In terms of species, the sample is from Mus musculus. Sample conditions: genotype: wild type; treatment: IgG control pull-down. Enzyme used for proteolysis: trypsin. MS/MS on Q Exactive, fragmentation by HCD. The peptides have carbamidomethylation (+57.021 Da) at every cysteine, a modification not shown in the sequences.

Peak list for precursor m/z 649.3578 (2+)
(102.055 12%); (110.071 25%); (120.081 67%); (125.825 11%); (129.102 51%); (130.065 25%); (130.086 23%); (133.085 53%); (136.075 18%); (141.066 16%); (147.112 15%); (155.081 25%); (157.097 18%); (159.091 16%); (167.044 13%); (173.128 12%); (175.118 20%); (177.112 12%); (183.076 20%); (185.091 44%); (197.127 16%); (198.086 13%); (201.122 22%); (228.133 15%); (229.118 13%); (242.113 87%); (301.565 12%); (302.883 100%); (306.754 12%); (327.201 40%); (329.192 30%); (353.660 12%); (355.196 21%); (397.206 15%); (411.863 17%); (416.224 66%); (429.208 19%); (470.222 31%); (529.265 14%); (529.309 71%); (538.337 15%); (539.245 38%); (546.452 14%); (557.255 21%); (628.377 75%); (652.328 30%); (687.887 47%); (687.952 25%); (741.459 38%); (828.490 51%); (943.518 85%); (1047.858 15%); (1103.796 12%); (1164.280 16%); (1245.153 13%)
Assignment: [Delta:H(2)C(2)]-TGGLDSLVLSPGR
Confidence in the match: 90%
Could also be: -
Modified residues: an acetaldehyde adduct on the N-terminus
Matched intensity: 53%
Cleavages seen: 10 of 12
From protein: Inactive ADP-ribosyltransferase ARH2 (Adprhl1, Q8BGK2)
Position in protein: 39-51
Organism: Mus musculus
Annotation: {"y1": 175.12, "y3": 329.19, "y4": 416.22, "y5": 529.31, "y6": 628.38, "y7": 741.46, "y8": 828.49, "y9": 943.52, "b2": 185.09, "b3": 242.11, "b4": 355.20, "b5": 470.22, "b6": 557.26, "b6-H2O": 539.25, "b7-H2O": 652.33, "a2": 157.10, "a4": 327.20, "internal-PG": 155.08, "internal-SL-CO": 173.13, "internal-SL": 201.12, "internal-GGL": 228.13, "internal-LD": 229.12}